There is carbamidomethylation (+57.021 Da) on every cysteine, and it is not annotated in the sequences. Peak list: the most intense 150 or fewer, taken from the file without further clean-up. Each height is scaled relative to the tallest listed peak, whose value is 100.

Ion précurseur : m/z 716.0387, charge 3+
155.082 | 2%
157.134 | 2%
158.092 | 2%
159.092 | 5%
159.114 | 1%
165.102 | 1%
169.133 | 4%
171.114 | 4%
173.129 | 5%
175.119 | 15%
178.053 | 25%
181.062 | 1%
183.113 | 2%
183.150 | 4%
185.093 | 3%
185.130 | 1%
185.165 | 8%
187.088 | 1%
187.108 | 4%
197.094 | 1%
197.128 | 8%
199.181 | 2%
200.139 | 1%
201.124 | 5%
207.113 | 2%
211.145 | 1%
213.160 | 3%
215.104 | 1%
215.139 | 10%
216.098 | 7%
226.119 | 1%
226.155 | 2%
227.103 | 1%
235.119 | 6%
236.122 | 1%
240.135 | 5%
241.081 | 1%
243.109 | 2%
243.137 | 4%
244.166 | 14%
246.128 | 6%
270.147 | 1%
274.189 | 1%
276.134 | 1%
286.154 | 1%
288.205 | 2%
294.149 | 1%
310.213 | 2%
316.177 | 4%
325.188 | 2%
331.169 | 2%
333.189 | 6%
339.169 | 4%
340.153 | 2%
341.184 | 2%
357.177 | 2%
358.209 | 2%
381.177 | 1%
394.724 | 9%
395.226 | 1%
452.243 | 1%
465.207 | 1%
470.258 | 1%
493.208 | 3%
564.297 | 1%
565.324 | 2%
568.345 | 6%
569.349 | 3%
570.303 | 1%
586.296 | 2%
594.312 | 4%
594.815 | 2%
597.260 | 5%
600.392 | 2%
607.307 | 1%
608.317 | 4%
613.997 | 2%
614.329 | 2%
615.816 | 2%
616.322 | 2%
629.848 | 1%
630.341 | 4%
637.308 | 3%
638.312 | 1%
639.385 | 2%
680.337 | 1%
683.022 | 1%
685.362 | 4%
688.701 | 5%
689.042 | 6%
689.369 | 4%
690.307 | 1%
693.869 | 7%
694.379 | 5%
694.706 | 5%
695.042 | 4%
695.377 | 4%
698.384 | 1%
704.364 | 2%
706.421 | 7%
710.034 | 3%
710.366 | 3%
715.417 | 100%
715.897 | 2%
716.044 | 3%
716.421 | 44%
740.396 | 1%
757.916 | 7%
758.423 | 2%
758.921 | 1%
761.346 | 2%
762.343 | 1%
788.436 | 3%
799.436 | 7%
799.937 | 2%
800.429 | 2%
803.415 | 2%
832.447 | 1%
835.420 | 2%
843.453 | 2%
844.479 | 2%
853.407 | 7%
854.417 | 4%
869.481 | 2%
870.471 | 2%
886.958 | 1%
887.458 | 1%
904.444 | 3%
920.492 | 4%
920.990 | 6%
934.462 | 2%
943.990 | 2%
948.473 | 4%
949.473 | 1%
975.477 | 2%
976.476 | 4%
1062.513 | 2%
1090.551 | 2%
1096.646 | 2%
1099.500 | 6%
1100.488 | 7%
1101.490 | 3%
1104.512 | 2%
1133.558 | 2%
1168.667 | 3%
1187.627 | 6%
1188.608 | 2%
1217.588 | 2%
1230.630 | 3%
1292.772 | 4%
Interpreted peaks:
175.119	y1 +R
333.189	y3 +SA
788.436	y7
394.724	y7²⁺
452.243	y8²⁺ +D
565.324	y10²⁺ +IL
629.848	y11²⁺ +E
693.869	y12²⁺ +Q
757.916	y13²⁺ +K
243.137	b2 +EI
357.177	b3 +N
158.092	y1-NH3
216.098	y4-NH3²⁺
586.296	y5-H2O
294.149	y5-NH3²⁺
685.362	y12-NH3²⁺
886.958	y15-NH3²⁺
943.990	y16-NH3²⁺
339.169	b3-H2O
340.153	b3-NH3
215.139	a2
694.706	p-CH4SO³⁺
710.034	p-H2O³⁺
395.226	y7²⁺ M+1
695.042	p-CH4SO³⁺ M+1
695.377	p-CH4SO³⁺ M+2
710.366	p-H2O³⁺ M+1
758.423	y13²⁺ M+1
758.921	y13²⁺ M+2
887.458	y15-NH3²⁺ M+1
Candidate sequences:
1. EINQM[+15.9949]KQEILDAIRDSAR, 0.99
PTMs: oxidation on M5
Elemental formula: C88H152N28O32S
Protein: VASP tetramerisation domain-containing protein (DPMN_089141, A0A9D4KW75)
Residues: 76-93
Neutral mass: 2145.094 Da
Order taken from the database: E1-I2, Q4-M5, A12-D15, S16-A17

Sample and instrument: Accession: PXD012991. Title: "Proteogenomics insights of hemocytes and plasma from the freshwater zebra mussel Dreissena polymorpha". Sampled organism(s): Dreissena polymorpha. Proteolysis: trypsin. Tandem mass spectra were obtained on Q Exactive.